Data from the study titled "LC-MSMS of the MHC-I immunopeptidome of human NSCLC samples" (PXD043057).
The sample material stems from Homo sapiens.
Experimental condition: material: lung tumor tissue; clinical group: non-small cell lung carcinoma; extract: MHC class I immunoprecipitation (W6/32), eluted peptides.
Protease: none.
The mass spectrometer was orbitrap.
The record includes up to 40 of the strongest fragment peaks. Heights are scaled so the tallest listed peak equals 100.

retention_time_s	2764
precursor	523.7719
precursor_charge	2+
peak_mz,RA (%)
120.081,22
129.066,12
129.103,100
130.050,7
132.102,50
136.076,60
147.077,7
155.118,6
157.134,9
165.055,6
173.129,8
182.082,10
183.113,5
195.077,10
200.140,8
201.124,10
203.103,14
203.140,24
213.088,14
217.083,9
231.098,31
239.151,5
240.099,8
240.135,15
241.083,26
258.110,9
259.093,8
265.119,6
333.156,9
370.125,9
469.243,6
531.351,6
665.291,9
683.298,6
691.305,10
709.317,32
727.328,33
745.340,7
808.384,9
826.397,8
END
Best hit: EEEQKTVAL - 0.99
Mods: none | Chemical formula: C44H75N11O18 | Monoisotopic mass: 1045.5292 Da | Mass error: +0.1 ppm | Share of listed intensity explained: 32% | Bonds covered: 5 of 8 | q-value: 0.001 | Organism: Homo sapiens | Observed mass: 1045.529 Da | Order not fixed by the main ion series: E3-Q4, K5-T6
Fragment ions: 132.102 y1; 203.140 y2; 531.351 y5; 259.093 b2; 745.340 b6; 241.083 b2-H2O; 370.125 b3-H2O; 727.328 b6-H2O; 826.397 b7-H2O; 231.098 a2